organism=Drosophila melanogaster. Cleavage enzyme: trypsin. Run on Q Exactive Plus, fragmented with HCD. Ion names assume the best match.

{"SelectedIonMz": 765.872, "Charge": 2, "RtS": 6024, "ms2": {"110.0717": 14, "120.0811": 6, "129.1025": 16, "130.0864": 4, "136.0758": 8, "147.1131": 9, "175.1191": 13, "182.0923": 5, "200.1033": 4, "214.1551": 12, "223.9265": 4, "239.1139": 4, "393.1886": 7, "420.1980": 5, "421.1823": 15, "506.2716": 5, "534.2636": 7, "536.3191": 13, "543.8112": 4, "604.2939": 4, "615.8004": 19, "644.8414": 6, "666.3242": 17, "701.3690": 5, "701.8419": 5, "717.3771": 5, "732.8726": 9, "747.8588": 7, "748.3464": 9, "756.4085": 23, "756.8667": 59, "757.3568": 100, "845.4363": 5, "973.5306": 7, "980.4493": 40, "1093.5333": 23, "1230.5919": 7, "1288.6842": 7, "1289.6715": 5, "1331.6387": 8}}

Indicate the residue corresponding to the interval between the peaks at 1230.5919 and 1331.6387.
Difference 101.0468, in line with threonine (T) (residue mass 101.0477).

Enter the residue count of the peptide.
Peptide length = 12 residues.

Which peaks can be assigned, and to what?
757.3568,parent-NH3²⁺
756.8667,parent-H2O²⁺
980.4493,y7
1093.5333,y8
615.8004,y9²⁺
666.3242,y10²⁺
421.1823,b4-NH3
110.0717,imm(H)
175.1191,y1
536.3191,y4
136.0758,imm(Y)
1331.6387,y10
1230.5919,y9
534.2636,b5-NH3
182.0923,b2-H2O
701.8419,y11²⁺
420.1980,b4-H2O
200.1033,b2
239.1139,internal-TH

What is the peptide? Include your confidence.
#1 QATHIC(nem)TDVVYR [near certain, 99%]

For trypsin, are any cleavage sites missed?
No site was missed.

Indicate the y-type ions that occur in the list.
y1, y4, y7, y8, y9, y10 and y11.

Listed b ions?
b2.